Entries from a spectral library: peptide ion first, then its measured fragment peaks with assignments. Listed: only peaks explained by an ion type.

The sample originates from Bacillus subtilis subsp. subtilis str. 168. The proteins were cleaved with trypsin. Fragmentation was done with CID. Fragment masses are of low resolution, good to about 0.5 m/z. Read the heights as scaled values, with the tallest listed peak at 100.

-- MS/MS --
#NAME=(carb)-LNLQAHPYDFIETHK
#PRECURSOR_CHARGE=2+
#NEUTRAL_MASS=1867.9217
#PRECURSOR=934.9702
#ProductMz,abundance,ion
384.20,11,b3
385.26,11,y3
583.42,13,b5
720.44,36,b6
721.44,11,b6 isotope
756.52,11,y6-H2O
774.46,25,y6
817.41,8,b7
857.30,23,y14 2+
862.28,28,b14 2+
1052.67,8,y8
1095.62,20,b9
1096.56,11,b9 isotope
1131.61,12,y9-H2O
1132.62,12,y9-NH3
1149.65,100,y9
1150.65,53,y9 isotope
1286.65,40,y10
1287.68,21,y10 isotope
1357.75,19,y11
1358.89,9,y11 isotope
1484.82,17,b12
1567.86,8,b13-H2O
1568.89,9,b13-NH3
1585.87,11,b13
1586.93,12,b13 isotope
How sure: very likely

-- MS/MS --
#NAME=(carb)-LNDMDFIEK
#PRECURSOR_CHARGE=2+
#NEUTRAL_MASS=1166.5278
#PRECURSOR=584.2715
#ProductMz,abundance,ion
258.13,10,y2-H2O
271.12,11,b2
276.20,18,y2
386.18,39,b3
389.35,16,y3
506.22,18,y8 2+
536.37,34,y4
575.08,55,p-H2O 2+
632.30,14,b5
651.39,72,y5
779.38,28,b6
782.37,74,y6
892.55,31,b7
897.40,72,y7
1011.51,100,y8
1021.47,28,b8
How sure: very likely